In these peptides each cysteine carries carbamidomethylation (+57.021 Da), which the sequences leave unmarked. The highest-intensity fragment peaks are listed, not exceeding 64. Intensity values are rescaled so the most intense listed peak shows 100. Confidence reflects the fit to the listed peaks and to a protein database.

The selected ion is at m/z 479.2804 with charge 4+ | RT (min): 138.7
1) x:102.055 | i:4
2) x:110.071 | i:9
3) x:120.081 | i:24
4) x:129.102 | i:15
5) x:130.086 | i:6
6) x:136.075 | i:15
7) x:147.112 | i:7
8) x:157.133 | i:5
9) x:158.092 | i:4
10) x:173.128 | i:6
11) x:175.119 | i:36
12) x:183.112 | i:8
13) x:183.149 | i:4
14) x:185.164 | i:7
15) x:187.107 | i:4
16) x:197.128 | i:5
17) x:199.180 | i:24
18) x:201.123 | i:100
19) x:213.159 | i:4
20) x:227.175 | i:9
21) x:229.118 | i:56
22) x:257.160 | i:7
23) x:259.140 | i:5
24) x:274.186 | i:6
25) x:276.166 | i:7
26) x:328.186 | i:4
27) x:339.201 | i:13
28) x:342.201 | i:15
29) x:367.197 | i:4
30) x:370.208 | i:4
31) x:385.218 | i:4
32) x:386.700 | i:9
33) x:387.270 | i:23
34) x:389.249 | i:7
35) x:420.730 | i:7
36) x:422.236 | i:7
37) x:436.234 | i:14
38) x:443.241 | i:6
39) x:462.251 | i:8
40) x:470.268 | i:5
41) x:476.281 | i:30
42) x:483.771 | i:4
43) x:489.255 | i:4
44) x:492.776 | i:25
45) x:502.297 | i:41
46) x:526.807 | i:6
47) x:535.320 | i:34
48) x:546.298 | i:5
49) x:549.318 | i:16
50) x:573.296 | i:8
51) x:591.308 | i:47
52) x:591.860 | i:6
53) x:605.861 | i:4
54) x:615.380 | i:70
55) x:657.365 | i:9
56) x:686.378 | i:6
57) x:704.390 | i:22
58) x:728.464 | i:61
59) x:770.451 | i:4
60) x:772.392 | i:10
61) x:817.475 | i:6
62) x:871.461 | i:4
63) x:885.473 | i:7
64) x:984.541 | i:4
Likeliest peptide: RVESGKDVIILLDSITR, 0.99
Elemental formula: C83H148N24O27
Precursor error: -1.1 ppm
Explained intensity: 35%
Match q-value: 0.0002
Neutral mass: 1913.092 Da
Identified fragments:
1) x:102.055 | i:4 | assignment:imm. E
2) x:110.071 | i:9 | assignment:?
3) x:120.081 | i:24 | assignment:b2-NH3(2+)
4) x:129.102 | i:15 | assignment:?
5) x:130.086 | i:6 | assignment:?
6) x:136.075 | i:15 | assignment:?
7) x:147.112 | i:7 | assignment:?
8) x:157.133 | i:5 | assignment:?
9) x:158.092 | i:4 | assignment:y1-NH3
10) x:173.128 | i:6 | assignment:?
11) x:175.119 | i:36 | assignment:y1
12) x:183.112 | i:8 | assignment:?
13) x:183.149 | i:4 | assignment:?
14) x:185.164 | i:7 | assignment:?
15) x:187.107 | i:4 | assignment:?
16) x:197.128 | i:5 | assignment:?
17) x:199.180 | i:24 | assignment:?
18) x:201.123 | i:100 | assignment:?
19) x:213.159 | i:4 | assignment:?
20) x:227.175 | i:9 | assignment:?
21) x:229.118 | i:56 | assignment:?
22) x:257.160 | i:7 | assignment:?
23) x:259.140 | i:5 | assignment:y2-NH3
24) x:274.186 | i:6 | assignment:?
25) x:276.166 | i:7 | assignment:y2
26) x:328.186 | i:4 | assignment:int. DVI
27) x:339.201 | i:13 | assignment:?
28) x:342.201 | i:15 | assignment:int. LLD
29) x:367.197 | i:4 | assignment:?
30) x:370.208 | i:4 | assignment:?
31) x:385.218 | i:4 | assignment:b3
32) x:386.700 | i:9 | assignment:b7(2+)
33) x:387.270 | i:23 | assignment:?
34) x:389.249 | i:7 | assignment:y3
35) x:420.730 | i:7 | assignment:?
36) x:422.236 | i:7 | assignment:?
37) x:436.234 | i:14 | assignment:b8(2+)
38) x:443.241 | i:6 | assignment:?
39) x:462.251 | i:8 | assignment:?
40) x:470.268 | i:5 | assignment:?
41) x:476.281 | i:30 | assignment:y4
42) x:483.771 | i:4 | assignment:b9-H2O(2+)
43) x:489.255 | i:4 | assignment:?
44) x:492.776 | i:25 | assignment:b9(2+)
45) x:502.297 | i:41 | assignment:?
46) x:526.807 | i:6 | assignment:?
47) x:535.320 | i:34 | assignment:?
48) x:546.298 | i:5 | assignment:?
49) x:549.318 | i:16 | assignment:b10(2+)
50) x:573.296 | i:8 | assignment:y5-H2O
51) x:591.308 | i:47 | assignment:y5
52) x:591.860 | i:6 | assignment:?
53) x:605.861 | i:4 | assignment:b11(2+)
54) x:615.380 | i:70 | assignment:?
55) x:657.365 | i:9 | assignment:b6
56) x:686.378 | i:6 | assignment:y6-H2O
57) x:704.390 | i:22 | assignment:y6
58) x:728.464 | i:61 | assignment:?
59) x:770.451 | i:4 | assignment:?
60) x:772.392 | i:10 | assignment:b7
61) x:817.475 | i:6 | assignment:y7
62) x:871.461 | i:4 | assignment:b8
63) x:885.473 | i:7 | assignment:?
64) x:984.541 | i:4 | assignment:b9

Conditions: Sample details: organism: microbial mat metagenome (Epsilon- and Gammaproteobacteria); material: filamentous microbial biofilm; setting: shallow-water marine gas vent, about 3 m depth; extract: total protein, Laemmli buffer and urea, in-gel trypsin digest; method: label-free nanoLC-MS/MS, C18, Q Exactive HF, data-dependent acquisition. Peptides were produced with trypsin as the protease.